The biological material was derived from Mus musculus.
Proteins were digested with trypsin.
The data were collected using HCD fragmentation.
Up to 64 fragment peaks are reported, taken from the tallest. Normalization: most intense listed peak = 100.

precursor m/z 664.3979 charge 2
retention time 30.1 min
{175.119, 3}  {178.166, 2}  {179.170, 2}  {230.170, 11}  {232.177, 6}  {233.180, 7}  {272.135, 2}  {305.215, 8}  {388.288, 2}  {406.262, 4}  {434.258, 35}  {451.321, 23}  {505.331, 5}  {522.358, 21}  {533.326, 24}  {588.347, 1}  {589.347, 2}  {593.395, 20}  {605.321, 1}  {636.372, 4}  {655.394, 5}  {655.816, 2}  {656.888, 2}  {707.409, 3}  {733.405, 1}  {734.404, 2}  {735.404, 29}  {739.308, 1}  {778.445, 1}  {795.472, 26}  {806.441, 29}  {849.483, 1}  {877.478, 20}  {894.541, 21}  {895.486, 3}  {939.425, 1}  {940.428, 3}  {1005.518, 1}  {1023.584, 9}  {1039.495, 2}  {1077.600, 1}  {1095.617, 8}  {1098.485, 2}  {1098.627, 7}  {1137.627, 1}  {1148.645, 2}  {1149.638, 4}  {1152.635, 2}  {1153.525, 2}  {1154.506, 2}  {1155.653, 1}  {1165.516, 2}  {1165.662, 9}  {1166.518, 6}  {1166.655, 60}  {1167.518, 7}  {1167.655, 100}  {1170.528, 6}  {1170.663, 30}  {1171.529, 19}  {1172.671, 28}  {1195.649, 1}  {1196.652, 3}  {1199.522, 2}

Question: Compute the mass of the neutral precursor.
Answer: Neutral mass: 1326.781 Da; formula: (m/z − 1.00728) × 2.

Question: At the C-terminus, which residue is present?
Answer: K = lysine.

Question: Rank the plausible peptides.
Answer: [TMTpro]-EVMAAAK[TMTpro]
Probability correct: 95%

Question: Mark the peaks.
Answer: 305.215: whole tag, 406.262: a1, 434.258: b1, 451.321: y1, 505.331: a2, 522.358: y2, 533.326: b2, 593.395: y3, 636.372: a3, 655.394: precursor-H2O^2+, 707.409: a4, 735.404: b4, 778.445: y5-NH3, 795.472: y5, 806.441: b5, 849.483: a6, 877.478: b6, 894.541: y6